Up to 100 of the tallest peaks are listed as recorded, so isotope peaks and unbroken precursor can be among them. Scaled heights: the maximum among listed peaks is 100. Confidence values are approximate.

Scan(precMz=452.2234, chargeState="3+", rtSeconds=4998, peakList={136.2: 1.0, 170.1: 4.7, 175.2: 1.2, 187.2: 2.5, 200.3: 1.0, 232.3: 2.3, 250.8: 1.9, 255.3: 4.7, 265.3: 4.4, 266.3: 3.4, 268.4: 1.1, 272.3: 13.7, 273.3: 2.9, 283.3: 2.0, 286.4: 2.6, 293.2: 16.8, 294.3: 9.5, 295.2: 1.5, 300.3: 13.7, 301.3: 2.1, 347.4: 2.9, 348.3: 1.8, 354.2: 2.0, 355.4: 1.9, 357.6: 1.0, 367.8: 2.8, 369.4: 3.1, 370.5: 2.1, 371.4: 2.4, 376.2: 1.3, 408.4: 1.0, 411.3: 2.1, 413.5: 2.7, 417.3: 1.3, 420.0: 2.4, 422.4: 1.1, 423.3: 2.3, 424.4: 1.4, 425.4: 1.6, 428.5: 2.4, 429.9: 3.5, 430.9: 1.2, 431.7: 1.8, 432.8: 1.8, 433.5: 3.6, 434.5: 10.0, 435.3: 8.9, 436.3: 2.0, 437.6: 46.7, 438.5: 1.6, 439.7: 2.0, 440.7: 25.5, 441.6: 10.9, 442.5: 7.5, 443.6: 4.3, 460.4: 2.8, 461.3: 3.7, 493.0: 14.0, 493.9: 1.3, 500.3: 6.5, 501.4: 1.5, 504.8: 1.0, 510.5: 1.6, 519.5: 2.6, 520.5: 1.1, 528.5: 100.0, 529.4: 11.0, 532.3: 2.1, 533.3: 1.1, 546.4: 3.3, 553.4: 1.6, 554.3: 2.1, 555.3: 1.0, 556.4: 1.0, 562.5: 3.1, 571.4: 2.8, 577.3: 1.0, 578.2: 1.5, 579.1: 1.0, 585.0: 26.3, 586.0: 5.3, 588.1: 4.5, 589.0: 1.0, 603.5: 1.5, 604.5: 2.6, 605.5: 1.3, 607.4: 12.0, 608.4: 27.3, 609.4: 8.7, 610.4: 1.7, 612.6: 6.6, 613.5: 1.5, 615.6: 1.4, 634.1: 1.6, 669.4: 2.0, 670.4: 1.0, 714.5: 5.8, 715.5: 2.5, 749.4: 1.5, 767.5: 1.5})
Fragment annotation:
500.3  y4
571.4  y5 +A
367.8  y6^2 +Y
411.3  y7^2 +S
493.0  y8^2 +Y
528.5  y9^2 +A
585.0  y10^2 +L
300.3  b2 +WL
272.3  a2
501.4  y4+i
ID: WLAYSYASTHR, probability 0.99
Precursor mass error: +1.3 ppm
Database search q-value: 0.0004
Protein match: Inactive carboxypeptidase-like protein X2 (CPXM2, Q8N436)
Precursor neutral mass: 1353.648 Da
Stretches of unproven order: S8-R11

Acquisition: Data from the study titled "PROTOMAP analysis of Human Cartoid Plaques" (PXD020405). The sample derives from Homo sapiens. Conditions of this sample: material: carotid atherosclerotic plaque tissue; clinical group: carotid atherosclerosis; method: SDS-PAGE in-gel tryptic digest, label-free LC-MS/MS; fraction: gel band 5. Peptides were generated by digestion with trypsin. The data were collected using CID fragmentation. Fragment tolerance: 0.5 m/z.